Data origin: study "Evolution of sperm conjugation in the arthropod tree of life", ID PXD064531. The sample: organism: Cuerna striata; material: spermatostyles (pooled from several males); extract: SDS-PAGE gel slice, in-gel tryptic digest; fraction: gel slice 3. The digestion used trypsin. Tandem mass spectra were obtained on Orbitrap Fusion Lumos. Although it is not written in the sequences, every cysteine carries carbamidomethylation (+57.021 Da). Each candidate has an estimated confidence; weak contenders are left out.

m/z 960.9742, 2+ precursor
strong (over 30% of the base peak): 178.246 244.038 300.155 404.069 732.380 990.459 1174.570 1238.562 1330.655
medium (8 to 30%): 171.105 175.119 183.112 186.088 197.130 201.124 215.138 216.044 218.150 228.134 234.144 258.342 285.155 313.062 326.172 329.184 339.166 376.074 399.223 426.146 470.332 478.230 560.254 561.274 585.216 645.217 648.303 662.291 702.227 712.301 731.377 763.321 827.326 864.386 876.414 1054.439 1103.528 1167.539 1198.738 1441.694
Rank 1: GIEVQGVALNLDSM[Oxidation]MEAK 0.95
Formula: C80H137N21O29S2
Explained intensity: 36%
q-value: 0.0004
From protein: dihydrolipoyl dehydrogenase (g.22764, A0A1B6H2C0)
Fragment assignments: 218.15 = y2+, 478.23 = y4+, 712.30 = y6+, 827.33 = y7+, 1054.44 = y9+, 1167.54 = y10+, 1238.56 = y11+, 300.16 = b3+, 399.22 = b4+, 201.12 = y2-NH3+, 329.18 = y3-H2O+, 648.30 = y6-CH4SO+, 876.41 = y8-CH4SO+, 990.46 = y9-CH4SO+, 1174.57 = y11-CH4SO+, 228.13 = GVA internal, 285.16 = VQG internal